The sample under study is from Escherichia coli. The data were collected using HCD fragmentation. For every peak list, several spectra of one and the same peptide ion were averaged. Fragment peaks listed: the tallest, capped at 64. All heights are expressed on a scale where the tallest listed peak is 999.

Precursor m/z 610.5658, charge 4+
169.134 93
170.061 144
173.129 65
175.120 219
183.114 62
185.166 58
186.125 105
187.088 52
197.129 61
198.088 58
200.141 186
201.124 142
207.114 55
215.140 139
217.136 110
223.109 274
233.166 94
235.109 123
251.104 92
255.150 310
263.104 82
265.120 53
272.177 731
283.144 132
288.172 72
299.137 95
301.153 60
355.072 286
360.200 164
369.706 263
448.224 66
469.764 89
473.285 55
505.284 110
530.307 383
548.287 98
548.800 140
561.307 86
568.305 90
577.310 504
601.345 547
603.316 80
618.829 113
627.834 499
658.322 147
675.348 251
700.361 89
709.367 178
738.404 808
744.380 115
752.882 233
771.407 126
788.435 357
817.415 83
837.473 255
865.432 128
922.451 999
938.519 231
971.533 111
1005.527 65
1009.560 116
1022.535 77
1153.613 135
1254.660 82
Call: GKDFLNLFSYTGSATVHAGLGGAR, probability 0.99
Elemental formula: C109H167N31O33
Matched intensity: 65%
Source protein: Ribosomal RNA large subunit methyltransferase K/L (rlmL, P75864)
Taxon: Escherichia coli
Order not shown by the fragments: G1-K2, G21-A23
Peak annotations:
175.120  y(1)
360.200  y(4)
473.285  y(5)
530.307  y(6)
601.345  y(7)
738.404  y(8)
369.706  y(8) 2+
837.473  y(9)
938.519  y(10)
469.764  y(10) 2+
1009.560  y(11)
505.284  y(11) 2+
548.800  y(12) 2+
1153.613  y(13)
577.310  y(13) 2+
1254.660  y(14)
627.834  y(14) 2+
709.367  y(15) 2+
752.882  y(16) 2+
186.125  b(2)
301.153  b(3)
448.224  b(4)
561.307  b(5)
675.348  b(6)
788.435  b(7)
1022.535  b(9)
568.305  y(13)-H2O 2+
618.829  y(14)-H2O 2+
700.361  y(15)-H2O 2+
817.415  y(17)-H2O 2+
283.144  b(3)-H2O
658.322  b(6)-NH3
771.407  b(7)-NH3
173.129  TV-CO internal
183.114  TV-H2O internal
201.124  TV internal
207.114  FS-CO internal
223.109  SY-CO internal
235.109  FS internal
251.104  SY internal
263.104  DF internal
265.120  YT internal